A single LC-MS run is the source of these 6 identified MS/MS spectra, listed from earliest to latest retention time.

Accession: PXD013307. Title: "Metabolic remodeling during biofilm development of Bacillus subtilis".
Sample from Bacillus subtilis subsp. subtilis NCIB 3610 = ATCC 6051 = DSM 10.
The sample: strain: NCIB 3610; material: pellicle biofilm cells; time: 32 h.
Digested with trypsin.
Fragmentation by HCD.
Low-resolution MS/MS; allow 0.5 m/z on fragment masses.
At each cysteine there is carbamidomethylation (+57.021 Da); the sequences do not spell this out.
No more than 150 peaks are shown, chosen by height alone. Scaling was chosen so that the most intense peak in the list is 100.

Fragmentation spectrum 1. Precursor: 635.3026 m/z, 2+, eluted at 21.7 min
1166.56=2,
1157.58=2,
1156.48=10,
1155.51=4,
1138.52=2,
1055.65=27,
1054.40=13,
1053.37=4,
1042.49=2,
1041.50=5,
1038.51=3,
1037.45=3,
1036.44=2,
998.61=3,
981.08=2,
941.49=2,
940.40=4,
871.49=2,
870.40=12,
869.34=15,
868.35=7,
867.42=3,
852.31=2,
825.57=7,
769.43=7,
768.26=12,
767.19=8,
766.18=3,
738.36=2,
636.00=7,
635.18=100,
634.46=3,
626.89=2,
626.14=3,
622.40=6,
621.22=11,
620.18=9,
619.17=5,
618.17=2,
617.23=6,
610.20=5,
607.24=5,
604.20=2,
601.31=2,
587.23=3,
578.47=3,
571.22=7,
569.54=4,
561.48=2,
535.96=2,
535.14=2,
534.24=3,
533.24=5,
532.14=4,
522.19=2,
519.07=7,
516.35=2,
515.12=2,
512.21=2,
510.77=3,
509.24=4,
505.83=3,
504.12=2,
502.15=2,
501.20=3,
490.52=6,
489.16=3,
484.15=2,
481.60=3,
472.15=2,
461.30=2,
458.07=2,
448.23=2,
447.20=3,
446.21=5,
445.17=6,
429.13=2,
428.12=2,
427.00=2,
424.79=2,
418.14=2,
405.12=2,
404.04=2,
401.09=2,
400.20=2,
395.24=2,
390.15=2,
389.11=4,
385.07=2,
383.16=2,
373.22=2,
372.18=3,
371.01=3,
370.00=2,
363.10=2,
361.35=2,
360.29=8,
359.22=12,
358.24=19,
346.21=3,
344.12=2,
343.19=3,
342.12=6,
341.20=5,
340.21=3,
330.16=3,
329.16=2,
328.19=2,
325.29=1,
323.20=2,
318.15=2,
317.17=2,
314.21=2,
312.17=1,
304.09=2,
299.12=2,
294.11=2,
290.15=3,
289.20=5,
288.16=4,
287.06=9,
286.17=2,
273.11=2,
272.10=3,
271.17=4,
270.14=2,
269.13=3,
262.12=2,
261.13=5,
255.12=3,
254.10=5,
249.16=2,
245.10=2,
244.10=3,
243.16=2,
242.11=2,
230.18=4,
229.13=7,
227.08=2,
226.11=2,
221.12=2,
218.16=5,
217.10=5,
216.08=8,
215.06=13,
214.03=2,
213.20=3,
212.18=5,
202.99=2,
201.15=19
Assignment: DLTDSQTYQAK (good, 90%)
Mods: none
Molecular formula: C53H84N14O22
Monoisotopic mass: 1268.5885 Da
Matched intensity: 12%
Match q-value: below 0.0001
Peak labels: 218.16 -> y2, 346.21 -> y3, 509.24 -> y4, 610.20 -> y5, 738.36 -> y6, 825.57 -> y7, 940.40 -> y8, 1041.50 -> y9, 229.13 -> b2, 330.16 -> b3, 445.17 -> b4, 532.14 -> b5, 328.19 -> y3-18, 312.17 -> b3-18, 201.15 -> a2, 941.49 -> y8+i, 1042.49 -> y9+i

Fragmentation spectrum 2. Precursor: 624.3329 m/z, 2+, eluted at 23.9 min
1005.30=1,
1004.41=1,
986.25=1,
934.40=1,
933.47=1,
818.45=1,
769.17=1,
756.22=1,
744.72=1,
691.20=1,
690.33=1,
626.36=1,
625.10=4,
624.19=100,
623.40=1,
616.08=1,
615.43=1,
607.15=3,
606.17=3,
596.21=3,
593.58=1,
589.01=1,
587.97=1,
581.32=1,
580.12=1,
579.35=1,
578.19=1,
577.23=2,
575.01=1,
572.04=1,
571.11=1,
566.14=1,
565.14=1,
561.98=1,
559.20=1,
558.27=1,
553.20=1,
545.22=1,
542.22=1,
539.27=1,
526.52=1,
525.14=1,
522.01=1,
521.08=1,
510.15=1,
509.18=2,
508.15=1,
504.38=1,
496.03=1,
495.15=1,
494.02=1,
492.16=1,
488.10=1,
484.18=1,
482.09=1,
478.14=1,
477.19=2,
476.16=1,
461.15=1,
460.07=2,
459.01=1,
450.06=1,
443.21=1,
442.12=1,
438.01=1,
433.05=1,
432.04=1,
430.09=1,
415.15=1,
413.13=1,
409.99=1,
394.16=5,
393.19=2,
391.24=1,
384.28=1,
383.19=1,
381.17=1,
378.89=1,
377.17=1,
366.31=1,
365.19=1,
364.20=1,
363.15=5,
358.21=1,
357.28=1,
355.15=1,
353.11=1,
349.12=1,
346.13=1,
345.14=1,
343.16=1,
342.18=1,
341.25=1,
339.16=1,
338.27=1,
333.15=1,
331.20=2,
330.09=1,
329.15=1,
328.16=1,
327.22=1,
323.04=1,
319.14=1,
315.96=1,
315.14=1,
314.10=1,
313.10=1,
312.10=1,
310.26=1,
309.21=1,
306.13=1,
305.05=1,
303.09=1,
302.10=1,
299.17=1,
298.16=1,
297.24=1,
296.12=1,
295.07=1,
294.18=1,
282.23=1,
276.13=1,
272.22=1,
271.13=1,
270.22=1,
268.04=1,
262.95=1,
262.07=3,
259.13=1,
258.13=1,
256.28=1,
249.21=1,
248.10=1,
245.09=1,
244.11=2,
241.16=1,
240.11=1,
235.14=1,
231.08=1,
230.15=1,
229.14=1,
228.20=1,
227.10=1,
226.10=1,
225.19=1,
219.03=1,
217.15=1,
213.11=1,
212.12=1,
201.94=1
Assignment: DQADKITLTSR (firm, 99%)
Mods: none
Molecular formula: C51H90N16O20
Monoisotopic mass: 1246.6517 Da
Matched intensity: 11%
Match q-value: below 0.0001
Peak labels: 262.07 -> y2, 363.15 -> y3, 476.16 -> y4, 577.23 -> y5, 690.33 -> y6, 818.45 -> y7, 933.47 -> y8, 1004.41 -> y9, 244.11 -> b2, 315.14 -> b3, 430.09 -> b4, 558.27 -> b5, 345.14 -> y3-18, 226.10 -> b2-18, 413.13 -> b4-17, 615.43 -> precursor-18^2, 364.20 -> y3+i, 559.20 -> b5+i, 578.19 -> y5+i, 691.20 -> y6+i, 934.40 -> y8+i, 1005.30 -> y9+i

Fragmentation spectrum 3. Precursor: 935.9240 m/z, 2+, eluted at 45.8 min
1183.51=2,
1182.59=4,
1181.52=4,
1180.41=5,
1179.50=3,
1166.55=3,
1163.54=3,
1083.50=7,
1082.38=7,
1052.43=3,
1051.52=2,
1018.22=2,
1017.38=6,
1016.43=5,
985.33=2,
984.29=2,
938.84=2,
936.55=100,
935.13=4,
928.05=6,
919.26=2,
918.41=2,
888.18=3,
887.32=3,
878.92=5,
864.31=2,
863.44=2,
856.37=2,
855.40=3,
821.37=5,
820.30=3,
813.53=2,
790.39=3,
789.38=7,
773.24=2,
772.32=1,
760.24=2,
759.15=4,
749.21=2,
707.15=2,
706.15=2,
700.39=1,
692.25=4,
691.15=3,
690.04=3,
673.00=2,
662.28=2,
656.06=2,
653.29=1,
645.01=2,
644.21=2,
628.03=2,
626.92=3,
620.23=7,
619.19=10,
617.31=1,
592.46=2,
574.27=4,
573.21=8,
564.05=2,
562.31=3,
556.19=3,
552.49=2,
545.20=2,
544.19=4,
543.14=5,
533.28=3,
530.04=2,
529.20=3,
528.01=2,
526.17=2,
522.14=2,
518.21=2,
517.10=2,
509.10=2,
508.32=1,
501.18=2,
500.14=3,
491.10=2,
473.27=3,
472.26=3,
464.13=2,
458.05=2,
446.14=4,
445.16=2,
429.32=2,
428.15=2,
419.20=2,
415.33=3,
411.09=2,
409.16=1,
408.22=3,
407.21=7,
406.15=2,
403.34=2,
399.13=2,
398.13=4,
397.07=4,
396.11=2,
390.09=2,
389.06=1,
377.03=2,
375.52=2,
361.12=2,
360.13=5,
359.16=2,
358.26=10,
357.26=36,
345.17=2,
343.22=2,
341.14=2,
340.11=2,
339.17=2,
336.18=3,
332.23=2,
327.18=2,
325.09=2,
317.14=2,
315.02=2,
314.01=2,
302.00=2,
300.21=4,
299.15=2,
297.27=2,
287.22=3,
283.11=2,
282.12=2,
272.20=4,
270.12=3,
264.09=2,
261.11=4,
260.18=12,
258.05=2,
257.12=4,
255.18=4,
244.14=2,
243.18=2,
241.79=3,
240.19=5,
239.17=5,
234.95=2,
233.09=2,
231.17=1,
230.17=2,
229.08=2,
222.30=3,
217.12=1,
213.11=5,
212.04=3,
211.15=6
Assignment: DRWDWQEYYGDPLK (firm, 99%)
Mods: none
Molecular formula: C87H115N21O26
Monoisotopic mass: 1869.8322 Da
Matched intensity: 20%
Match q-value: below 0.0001
Peak labels: 260.18 -> y2, 357.26 -> y3, 472.26 -> y4, 529.20 -> y5, 692.25 -> y6, 855.40 -> y7, 272.20 -> b2, 573.21 -> b4, 759.15 -> b5, 887.32 -> b6, 1016.43 -> b7, 1179.50 -> b8, 255.18 -> b2-17, 556.19 -> b4-17, 358.26 -> y3+i, 574.27 -> b4+i, 760.24 -> b5+i, 856.37 -> y7+i

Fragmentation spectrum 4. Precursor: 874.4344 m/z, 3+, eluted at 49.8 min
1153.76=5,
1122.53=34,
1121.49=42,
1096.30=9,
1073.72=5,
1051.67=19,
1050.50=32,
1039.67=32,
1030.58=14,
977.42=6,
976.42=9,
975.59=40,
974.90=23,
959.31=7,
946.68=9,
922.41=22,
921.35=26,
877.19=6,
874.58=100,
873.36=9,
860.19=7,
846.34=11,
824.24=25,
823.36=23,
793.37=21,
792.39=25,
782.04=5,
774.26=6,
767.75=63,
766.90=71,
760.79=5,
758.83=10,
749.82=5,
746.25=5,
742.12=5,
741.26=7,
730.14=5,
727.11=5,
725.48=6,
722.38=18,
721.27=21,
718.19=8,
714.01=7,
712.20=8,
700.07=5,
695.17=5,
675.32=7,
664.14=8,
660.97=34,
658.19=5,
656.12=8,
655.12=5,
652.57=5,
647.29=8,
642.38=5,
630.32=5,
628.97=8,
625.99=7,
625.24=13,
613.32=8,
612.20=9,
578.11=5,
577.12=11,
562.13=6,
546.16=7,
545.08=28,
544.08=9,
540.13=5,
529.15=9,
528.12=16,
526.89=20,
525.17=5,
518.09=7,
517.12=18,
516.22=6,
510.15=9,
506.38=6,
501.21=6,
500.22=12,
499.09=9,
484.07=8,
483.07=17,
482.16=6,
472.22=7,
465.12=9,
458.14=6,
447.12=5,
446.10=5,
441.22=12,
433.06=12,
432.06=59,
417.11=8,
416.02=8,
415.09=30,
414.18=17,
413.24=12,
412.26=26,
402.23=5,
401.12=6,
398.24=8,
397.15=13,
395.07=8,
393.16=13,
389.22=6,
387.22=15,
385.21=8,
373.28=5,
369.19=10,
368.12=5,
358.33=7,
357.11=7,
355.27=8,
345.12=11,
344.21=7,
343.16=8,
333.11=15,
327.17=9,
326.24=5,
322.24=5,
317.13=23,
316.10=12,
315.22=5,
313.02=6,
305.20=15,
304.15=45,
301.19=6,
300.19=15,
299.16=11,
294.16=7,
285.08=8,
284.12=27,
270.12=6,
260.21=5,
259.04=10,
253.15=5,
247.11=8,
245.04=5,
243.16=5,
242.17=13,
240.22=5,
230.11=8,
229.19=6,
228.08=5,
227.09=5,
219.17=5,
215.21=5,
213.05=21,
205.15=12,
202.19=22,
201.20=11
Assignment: SNDDLQGFVIPDAKAEEAGSAIAFR (firm, 99%)
Mods: none
Molecular formula: C114H177N31O40
Monoisotopic mass: 2620.2769 Da
Matched intensity: 33%
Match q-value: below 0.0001
Peak labels: 322.24 -> y2, 393.16 -> y3, 506.38 -> y4, 577.12 -> y5, 664.14 -> y6, 721.27 -> y7, 792.39 -> y8, 921.35 -> y9, 1050.50 -> y10, 1121.49 -> y11, 625.24 -> y12^2, 660.97 -> y13^2, 766.90 -> y15^2, 823.36 -> y16^2, 946.68 -> y18^2, 974.90 -> y19^2, 202.19 -> b2, 317.13 -> b3, 432.06 -> b4, 545.08 -> b5, 730.14 -> b7, 877.19 -> b8, 304.15 -> y2-18, 655.12 -> b6-18, 712.20 -> b7-18, 433.06 -> b4+i, 546.16 -> b5+i, 578.11 -> y5+i, 1051.67 -> y10+i, 1122.53 -> y11+i

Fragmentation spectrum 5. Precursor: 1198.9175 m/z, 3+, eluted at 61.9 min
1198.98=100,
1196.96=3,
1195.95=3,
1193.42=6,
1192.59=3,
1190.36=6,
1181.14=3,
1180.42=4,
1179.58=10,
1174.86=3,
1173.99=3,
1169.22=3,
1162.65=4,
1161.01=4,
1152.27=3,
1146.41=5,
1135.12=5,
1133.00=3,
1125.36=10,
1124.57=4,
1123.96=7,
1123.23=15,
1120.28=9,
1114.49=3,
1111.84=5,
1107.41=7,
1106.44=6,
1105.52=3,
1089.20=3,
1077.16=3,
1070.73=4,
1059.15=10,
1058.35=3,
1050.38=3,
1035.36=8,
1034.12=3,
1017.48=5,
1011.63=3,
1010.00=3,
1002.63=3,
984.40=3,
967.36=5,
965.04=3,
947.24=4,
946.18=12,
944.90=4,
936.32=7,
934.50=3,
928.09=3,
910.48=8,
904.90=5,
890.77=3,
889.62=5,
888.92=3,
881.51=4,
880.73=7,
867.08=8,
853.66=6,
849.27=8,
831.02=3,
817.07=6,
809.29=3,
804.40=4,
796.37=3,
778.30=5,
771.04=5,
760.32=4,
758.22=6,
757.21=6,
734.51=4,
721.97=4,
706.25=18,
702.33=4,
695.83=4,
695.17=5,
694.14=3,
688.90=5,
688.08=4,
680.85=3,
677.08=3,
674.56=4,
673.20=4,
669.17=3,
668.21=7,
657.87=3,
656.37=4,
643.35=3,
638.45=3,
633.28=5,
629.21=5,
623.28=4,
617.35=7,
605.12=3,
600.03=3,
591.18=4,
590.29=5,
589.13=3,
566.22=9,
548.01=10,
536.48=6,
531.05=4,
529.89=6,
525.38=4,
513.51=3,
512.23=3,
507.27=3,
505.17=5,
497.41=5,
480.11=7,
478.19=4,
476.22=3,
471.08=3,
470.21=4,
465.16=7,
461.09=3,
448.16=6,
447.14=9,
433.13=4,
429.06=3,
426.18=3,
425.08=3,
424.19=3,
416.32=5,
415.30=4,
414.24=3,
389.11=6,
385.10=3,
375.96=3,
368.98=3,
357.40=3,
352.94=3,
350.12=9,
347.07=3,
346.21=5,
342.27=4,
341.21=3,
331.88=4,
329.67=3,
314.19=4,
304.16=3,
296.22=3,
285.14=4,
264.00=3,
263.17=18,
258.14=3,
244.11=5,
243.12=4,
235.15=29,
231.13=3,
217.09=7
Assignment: DFSDTETASVALIENLQREELSSIEEAHAYAR (firm, 99%)
Mods: none
Molecular formula: C153H240N42O58
Monoisotopic mass: 3593.7122 Da
Matched intensity: 21%
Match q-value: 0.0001
Peak labels: 480.11 -> y4, 617.35 -> y5, 946.18 -> y8, 1146.41 -> y10, 706.25 -> y18^3, 1123.23 -> y19^2, 1179.58 -> y20^2, 263.17 -> b2, 350.12 -> b3, 465.16 -> b4, 566.22 -> b5, 695.17 -> b6, 796.37 -> b7, 1125.36 -> b20^2, 447.14 -> b4-18, 235.15 -> a2, 947.24 -> y8+i

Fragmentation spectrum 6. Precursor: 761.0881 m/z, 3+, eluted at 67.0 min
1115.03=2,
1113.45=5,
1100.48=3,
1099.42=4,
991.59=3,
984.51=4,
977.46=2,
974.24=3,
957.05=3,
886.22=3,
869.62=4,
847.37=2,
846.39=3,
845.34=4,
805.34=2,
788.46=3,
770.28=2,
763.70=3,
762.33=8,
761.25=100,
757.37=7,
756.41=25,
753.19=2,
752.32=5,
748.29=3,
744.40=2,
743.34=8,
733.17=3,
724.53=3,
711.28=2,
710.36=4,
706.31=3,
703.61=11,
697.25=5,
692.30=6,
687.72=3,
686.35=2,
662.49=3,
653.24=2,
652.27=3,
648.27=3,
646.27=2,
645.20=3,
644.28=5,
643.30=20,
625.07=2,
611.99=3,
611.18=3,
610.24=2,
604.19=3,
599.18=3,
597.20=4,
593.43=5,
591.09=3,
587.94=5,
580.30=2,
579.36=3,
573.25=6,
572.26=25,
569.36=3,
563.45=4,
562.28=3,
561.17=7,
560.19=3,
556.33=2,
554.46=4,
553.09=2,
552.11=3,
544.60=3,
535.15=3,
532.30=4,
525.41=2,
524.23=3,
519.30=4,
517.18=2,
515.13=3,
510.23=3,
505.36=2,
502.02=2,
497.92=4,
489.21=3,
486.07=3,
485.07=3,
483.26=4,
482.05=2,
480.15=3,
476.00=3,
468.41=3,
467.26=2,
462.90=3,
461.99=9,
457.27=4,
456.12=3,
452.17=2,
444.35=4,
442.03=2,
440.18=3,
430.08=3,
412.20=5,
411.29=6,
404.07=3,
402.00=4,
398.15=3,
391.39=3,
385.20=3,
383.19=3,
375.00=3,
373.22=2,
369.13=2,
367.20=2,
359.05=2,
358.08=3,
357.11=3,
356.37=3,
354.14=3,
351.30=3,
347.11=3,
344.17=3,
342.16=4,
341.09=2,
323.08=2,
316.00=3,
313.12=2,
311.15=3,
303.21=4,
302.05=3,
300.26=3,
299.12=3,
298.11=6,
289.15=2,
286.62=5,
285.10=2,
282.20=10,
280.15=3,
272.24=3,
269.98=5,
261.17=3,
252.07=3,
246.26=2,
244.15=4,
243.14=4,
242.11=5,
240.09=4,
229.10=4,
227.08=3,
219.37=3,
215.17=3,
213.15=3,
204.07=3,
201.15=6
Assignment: VTVPSLILQCADDIIAPATVGK (firm, 99%)
Mods: only the fixed ones
Molecular formula: C101H173N25O32S
Monoisotopic mass: 2280.2399 Da
Matched intensity: 20%
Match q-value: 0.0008
Peak labels: 204.07 -> y2, 303.21 -> y3, 404.07 -> y4, 572.26 -> y6, 643.30 -> y7, 756.41 -> y8, 869.62 -> y9, 984.51 -> y10, 991.59 -> y19^2, 201.15 -> b2, 300.26 -> b3, 710.36 -> b7, 282.20 -> b3-18, 573.25 -> y6+i, 644.28 -> y7+i, 711.28 -> b7+i, 757.37 -> y8+i